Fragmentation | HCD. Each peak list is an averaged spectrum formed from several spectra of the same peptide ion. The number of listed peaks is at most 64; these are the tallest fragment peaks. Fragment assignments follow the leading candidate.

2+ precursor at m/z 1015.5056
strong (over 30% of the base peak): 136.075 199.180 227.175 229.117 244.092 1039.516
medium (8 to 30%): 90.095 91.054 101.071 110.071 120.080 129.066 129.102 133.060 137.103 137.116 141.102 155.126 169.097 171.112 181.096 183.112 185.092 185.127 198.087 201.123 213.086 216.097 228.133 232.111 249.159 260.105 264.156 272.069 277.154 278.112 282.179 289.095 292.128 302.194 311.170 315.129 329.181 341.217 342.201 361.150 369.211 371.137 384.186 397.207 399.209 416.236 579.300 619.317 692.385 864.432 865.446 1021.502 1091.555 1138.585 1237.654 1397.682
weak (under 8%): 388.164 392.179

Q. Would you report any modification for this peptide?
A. Yes. On the peptide: carbamidomethylation on C6 and a heavy SILAC label on R17.

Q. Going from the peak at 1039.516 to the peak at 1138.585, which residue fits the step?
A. The residue matching the gap of 99.069 is valine (V), residue mass 99.068.

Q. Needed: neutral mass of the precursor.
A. Evaluating 2 × (m/z − 1.00728) gives 2028.997 Da.

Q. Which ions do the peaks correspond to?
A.
101.071 immonium Q
136.075 immonium Y
185.127 y1
201.123 a2
229.117 b2
282.179 y2
342.201 b3
369.211 y3
388.164 int QC[Carbamidomethyl]V
392.179 int DLY
1021.502 y9-18
1039.516 y9
1138.585 y10
1237.654 y11
1397.682 y12

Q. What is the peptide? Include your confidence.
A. IDLYQC[Carbamidomethyl]VVPTTWNASPR[Label:13C(6)15N(4)] (prob. 99%)

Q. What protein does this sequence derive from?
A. Hydrogenase-1 large chain (hyaB, P0ACD8), residues 523 to 539.